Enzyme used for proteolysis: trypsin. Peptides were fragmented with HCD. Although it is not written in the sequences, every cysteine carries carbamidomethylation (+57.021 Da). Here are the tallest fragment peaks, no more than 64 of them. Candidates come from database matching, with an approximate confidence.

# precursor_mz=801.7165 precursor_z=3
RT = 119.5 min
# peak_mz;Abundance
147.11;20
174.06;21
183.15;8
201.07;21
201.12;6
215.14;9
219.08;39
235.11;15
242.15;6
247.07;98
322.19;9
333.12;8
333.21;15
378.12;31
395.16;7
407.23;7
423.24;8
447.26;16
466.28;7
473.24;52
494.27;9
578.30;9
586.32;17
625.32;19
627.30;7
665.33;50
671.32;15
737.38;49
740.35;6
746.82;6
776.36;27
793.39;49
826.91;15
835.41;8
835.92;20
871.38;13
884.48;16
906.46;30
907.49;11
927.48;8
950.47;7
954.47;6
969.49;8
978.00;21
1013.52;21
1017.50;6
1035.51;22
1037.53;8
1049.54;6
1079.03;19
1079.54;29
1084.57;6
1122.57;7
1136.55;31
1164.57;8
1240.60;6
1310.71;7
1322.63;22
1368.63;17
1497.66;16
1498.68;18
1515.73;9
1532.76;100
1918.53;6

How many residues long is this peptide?
It contains 22 residues.

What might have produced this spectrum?
  MDMATLAHPISAEELQSMNSVK, secure, 99%

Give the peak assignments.
147.11 y1; 201.12 int. IS; 215.14 int. TL; 219.08 a2; 242.15 int. LQ; 247.07 b2; 322.19 int. LAH; 333.12 int. SMN; 333.21 y3; 378.12 b3; 423.24 int. TLAH; 447.26 y4; 578.30 y5; 627.30 int. PISAEE; 665.33 y6; 776.36 y7-NH3; 793.39 y7; 826.91 y15-NH3²⁺; 835.41 y15²⁺; 871.38 b8; 906.46 y8; 927.48 y17²⁺; 969.49 y18-NH3²⁺; 978.00 y18²⁺; 1013.52 y19²⁺; 1017.50 y9-H2O; 1035.51 y9; 1079.03 y20²⁺; 1079.54 y20²⁺+i; 1136.55 y21²⁺; 1164.57 y10; 1322.63 y12; 1368.63 b13; 1497.66 b14; 1498.68 b14+i; 1515.73 y14-NH3; 1532.76 y14

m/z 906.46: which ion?
m/z 906.46 = y8; the last 8 residues (LQSMNSVK), charge 1+.

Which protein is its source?
3-deoxy-manno-octulosonate cytidylyltransferase (kdsB, Q6MPP1, Bdellovibrio bacteriovorus), residues 120 to 141.

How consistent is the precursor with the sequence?
With a calculated m/z of 801.7166, the error comes to -0.1 ppm.